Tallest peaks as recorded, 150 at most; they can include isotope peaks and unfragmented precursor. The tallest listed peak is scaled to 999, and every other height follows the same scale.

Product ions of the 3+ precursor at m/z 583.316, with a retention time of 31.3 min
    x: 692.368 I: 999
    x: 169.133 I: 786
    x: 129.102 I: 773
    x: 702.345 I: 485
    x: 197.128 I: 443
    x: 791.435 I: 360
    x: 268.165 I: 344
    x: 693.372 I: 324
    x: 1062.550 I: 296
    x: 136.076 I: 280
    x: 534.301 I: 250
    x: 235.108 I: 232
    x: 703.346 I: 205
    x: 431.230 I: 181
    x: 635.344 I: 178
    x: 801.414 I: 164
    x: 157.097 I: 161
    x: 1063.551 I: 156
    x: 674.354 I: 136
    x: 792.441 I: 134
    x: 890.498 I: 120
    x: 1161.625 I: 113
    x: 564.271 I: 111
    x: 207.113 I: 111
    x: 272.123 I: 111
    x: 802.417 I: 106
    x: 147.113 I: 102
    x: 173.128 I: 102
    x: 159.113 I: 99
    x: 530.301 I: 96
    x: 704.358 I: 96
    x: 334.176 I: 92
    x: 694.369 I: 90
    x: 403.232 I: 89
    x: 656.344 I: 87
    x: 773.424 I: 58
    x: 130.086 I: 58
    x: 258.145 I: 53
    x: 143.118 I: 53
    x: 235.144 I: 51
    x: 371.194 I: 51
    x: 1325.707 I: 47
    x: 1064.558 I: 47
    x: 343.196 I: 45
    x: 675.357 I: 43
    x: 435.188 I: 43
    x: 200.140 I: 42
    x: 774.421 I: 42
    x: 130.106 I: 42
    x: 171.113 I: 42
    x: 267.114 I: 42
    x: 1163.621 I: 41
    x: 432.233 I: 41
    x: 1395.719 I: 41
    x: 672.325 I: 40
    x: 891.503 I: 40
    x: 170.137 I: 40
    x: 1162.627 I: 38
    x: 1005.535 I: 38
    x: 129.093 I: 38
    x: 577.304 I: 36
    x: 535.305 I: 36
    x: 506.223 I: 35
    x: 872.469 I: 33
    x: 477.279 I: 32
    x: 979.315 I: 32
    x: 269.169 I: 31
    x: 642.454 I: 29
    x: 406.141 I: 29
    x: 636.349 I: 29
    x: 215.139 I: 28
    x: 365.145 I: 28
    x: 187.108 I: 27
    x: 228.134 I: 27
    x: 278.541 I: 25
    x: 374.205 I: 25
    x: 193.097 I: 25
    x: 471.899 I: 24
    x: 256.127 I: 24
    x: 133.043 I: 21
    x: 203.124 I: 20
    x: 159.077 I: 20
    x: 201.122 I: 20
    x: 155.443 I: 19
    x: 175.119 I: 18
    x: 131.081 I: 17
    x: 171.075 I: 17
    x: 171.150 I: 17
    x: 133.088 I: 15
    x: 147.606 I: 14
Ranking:
* GVPVAYVGDVVGTGSSRK 0.99
Modifications: none; Formula: C76H126N22O25; Monoisotopic mass: 1746.9264 Da; Matched intensity: 77%; Cleavages seen: 12 of 17; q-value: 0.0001; Protein's organism: Helicobacter pylori; Precursor neutral mass: 1746.926 Da; Residues the ladder does not order: G1-V2, P3-V4, A5-Y6, S15-R17
Explained peaks: a2 = 129.102 | y1-NH3 = 130.086 | a2 M+1 = 130.106 | GT-CO internal = 131.081 | Y immonium = 136.076 | VA-CO internal = 143.118 | y1 = 147.113 | b2 = 157.097 | GT internal = 159.077 | VP-CO internal = 169.133 | VP-CO internal M+1 = 170.137 | VA internal = 171.113 | VP internal = 197.128 | AY-CO internal = 207.113 | AY internal = 235.108 | VGT internal = 258.145 | PVA internal = 268.165 | PVA internal M+1 = 269.169 | VGD internal = 272.123 | VAY internal = 334.176 | VGDV internal = 371.194 | PVAY internal = 431.230 | PVAY internal M+1 = 432.233 | YVGD internal = 435.188 | y4 = 477.279 | y5 = 534.301 | y5 M+1 = 535.305 | parent-H2O(3+) = 577.304 | y6 = 635.344 | y6 M+1 = 636.349 | y7-H2O = 674.354 | y7-H2O M+1 = 675.357 | y7 = 692.368 | y7 M+1 = 693.372 | y7 M+2 = 694.369 | y8-H2O = 773.424 | y8-H2O M+1 = 774.421 | y8 = 791.435 | y8 M+1 = 792.441 | b17(2+) = 801.414 | y9 = 890.498 | y9 M+1 = 891.503 | y10 = 1005.535 | y11 = 1062.550 | y11 M+1 = 1063.551 | y11 M+2 = 1064.558 | y12 = 1161.625 | y12 M+1 = 1162.627 | y12 M+2 = 1163.621 | y14 = 1395.719

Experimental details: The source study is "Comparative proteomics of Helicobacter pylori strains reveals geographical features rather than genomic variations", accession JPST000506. Experimental condition: organism: Helicobacter pylori. Cleavage enzyme: trypsin.